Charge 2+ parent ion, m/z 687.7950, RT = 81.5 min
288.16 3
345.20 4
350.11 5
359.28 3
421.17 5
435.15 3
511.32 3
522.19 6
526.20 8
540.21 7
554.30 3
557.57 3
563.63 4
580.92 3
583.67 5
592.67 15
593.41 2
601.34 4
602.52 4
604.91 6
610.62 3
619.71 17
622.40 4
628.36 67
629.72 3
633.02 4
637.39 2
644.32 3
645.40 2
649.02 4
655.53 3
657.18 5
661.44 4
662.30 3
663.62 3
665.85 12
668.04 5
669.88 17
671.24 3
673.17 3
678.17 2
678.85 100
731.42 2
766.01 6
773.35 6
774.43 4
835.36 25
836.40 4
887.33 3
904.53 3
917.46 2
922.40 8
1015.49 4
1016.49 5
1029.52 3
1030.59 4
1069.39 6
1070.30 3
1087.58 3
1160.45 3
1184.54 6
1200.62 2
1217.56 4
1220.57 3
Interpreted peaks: 540.21 [y(5)], 835.36 [b(5)], 922.40 [b(6) +S], 1069.39 [b(7) +F], 1184.54 [b(8) +D], 288.16 [y(3)-H2O], 435.15 [y(4)-H2O], 522.19 [y(5)-H2O], 678.85 [parent-H2O++], 836.40 [b(5) 13C], 1070.30 [b(7) 13C]
Peptide matches:
1) (+229.16)-C(+57.02)SDGWSFDAT | high
Modified residues: a TMT 6/10/11-plex tag on the N-terminus and carbamidomethylation on C1
Bonds covered: 4 of 9
Protein match: Hemopexin (HPX, P02790)
Precursor neutral mass: 1373.575 Da
Termini: one end was not made by the enzyme
Order taken from the database: C1-W5, A9-T10

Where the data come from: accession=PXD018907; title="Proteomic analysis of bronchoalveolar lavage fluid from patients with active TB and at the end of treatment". The material is from Homo sapiens. Recorded for this sample: material: bronchoalveolar lavage fluid supernatant; mixed groups: active TB pretreatment and end of treatment in one TMT set; extract: albumin and IgG depleted, C18 StageTip fractionated peptides; fraction: fraction 2. Proteins were cut into peptides with trypsin. These are CID spectra acquired on Orbitrap Fusion Lumos. Expect fragment mass errors of up to 0.5 m/z.